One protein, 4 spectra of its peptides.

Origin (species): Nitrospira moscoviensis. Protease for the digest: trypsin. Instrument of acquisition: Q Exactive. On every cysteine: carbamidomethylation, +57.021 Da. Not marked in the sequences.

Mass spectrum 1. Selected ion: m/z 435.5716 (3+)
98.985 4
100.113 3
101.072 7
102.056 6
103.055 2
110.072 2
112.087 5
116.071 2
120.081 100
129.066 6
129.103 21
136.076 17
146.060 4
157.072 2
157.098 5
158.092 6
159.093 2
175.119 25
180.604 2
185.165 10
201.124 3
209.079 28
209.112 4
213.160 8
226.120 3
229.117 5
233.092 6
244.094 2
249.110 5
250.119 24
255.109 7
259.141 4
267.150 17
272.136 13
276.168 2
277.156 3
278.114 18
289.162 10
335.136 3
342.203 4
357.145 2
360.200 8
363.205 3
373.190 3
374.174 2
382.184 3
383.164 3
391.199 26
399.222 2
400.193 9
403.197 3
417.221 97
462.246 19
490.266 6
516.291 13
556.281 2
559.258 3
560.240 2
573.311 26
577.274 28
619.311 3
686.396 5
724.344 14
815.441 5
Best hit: NYLVELGVGANR (prob. 99%)
Assignments: 101.07 int GA-CO, 102.06 imm. E, 112.09 imm. R-NH3, 129.07 int GA, 129.10 int GV-CO, 136.08 imm. Y, 157.10 int GV, 158.09 y1-NH3, 175.12 y1, 180.60 y3++, 185.17 int LV-CO, 201.12 int VE-CO, 209.11 y4++, 213.16 int LV, 229.12 int VE, 250.12 a2, 272.14 y2-NH3, 277.16 int YL, 278.11 b2, 289.16 y2, 342.20 int LVE, 360.20 y3, 363.21 a3, 373.19 b3-H2O, 374.17 b3-NH3, 391.20 b3, 399.22 y8-H2O++, 400.19 y4-NH3, 417.22 y4, 490.27 b4, 516.29 y5, 556.28 y6-NH3, 573.31 y6, 619.31 b5, 686.40 y7, 815.44 y8

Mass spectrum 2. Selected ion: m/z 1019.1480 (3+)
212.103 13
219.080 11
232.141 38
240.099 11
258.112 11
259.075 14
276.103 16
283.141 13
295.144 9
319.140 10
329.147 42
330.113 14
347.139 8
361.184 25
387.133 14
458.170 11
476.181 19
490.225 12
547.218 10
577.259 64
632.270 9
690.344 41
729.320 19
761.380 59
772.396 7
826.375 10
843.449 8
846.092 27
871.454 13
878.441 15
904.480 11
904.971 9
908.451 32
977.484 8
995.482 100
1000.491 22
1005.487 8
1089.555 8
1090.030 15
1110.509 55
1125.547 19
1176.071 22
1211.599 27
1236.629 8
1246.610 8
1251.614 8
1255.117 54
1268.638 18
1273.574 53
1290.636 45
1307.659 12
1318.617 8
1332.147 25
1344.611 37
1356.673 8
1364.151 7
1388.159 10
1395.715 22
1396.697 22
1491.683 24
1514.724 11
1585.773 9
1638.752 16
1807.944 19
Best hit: AEQM(+15.99)ASATAGLRDVFFAYDSFAISEEGR (prob. 99%)
Assignments: 219.08 int M(+15.99)A, 232.14 y2, 276.10 int QM(+15.99), 295.14 int FF, 329.15 b3, 347.14 int QM(+15.99)A, 361.18 y3, 458.17 b4-H2O, 476.18 b4, 490.23 y4, 547.22 b5, 577.26 y5, 690.34 y6, 761.38 y7, 908.45 y8, 995.48 y9, 1090.03 y19++, 1110.51 y10, 1125.55 y20++, 1176.07 y21++, 1211.60 y22++, 1255.12 y23++, 1273.57 y11, 1290.64 y24++, 1318.62 b13, 1332.15 y25-CH4SO++, 1344.61 y12, 1364.15 y25++, 1491.68 y13, 1638.75 y14

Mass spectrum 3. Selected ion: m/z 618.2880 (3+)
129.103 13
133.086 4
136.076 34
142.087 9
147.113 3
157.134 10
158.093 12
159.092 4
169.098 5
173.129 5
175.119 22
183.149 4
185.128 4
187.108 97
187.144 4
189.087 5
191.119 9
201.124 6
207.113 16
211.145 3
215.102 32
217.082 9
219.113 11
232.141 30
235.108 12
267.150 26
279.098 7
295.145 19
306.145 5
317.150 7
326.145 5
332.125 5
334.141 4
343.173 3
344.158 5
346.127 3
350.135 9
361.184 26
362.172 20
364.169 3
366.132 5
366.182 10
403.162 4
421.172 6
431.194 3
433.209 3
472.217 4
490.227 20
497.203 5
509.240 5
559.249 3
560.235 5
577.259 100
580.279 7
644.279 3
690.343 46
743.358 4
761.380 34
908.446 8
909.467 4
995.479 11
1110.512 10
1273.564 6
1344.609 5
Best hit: DVFFAYDSFAISEEGR (prob. 99%)
Assignments: 136.08 imm. Y, 157.13 int AI-CO, 158.09 y1-NH3, 173.13 int IS-CO, 175.12 y1, 185.13 int AI, 187.11 a2, 189.09 int SE-CO, 191.12 int FA-CO, 201.12 int IS, 207.11 int AY-CO, 215.10 b2, 217.08 int SE, 219.11 int FA, 232.14 y2, 235.11 int AY, 267.15 int FF-CO, 279.10 int YD, 295.15 int FF, 306.15 int SFA, 343.17 y3-H2O, 344.16 b3-H2O, 346.13 int SEE, 350.14 int AYD, 361.18 y3, 362.17 b3, 366.13 int YDS, 366.18 int FFA, 421.17 int DSFA, 472.22 y4-H2O, 490.23 y4, 497.20 int FAYD, 509.24 b4, 559.25 y5-H2O, 560.24 y5-NH3, 577.26 y5, 580.28 b5, 690.34 y6, 761.38 y7, 908.45 y8, 995.48 y9, 1110.51 y10, 1273.56 y11, 1344.61 y12

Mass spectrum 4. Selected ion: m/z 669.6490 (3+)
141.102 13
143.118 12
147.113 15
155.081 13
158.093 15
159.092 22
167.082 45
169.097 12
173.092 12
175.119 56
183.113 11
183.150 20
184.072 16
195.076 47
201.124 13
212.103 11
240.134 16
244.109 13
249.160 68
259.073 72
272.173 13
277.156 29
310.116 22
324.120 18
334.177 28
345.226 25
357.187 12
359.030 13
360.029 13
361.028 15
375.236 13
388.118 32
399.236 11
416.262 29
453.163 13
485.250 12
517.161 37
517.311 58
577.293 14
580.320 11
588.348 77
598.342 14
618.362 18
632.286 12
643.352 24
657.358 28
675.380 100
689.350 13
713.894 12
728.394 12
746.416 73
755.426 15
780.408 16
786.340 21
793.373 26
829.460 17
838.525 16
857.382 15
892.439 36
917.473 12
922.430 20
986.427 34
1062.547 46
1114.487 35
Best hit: (-17.03)-QM(+15.99)EEIRAEQM(+15.99)ASATAGLR (prob. 99%)
Assignments: 155.08 int AT-H2O, 158.09 y1-NH3, 173.09 int AT, 175.12 y1, 195.08 b2-CH4SO, 259.07 b2, 324.12 b3-CH4SO, 345.23 y3, 357.19 int RAE, 388.12 b3, 399.24 y4-NH3, 416.26 y4, 453.16 b4-CH4SO, 485.25 int RAEQ, 517.16 b4, 517.31 y5, 588.35 y6, 675.38 y7, 689.35 y13++, 746.42 y8, 786.34 b6, 829.46 y9-CH4SO, 857.38 b7, 922.43 b8-CH4SO, 986.43 b8, 1114.49 b9

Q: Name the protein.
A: Peptidoglycan-associated protein (pal, A0A0K2GHI3).

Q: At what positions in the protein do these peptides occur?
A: QMEEIRAEQMASATAGLR (121-138), AEQMASATAGLRDVFFAYDSFAISEEGR (127-154), DVFFAYDSFAISEEGR (139-154), NYLVELGVGANR (200-211).

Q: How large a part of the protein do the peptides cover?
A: 46 of its 246 residues (19%).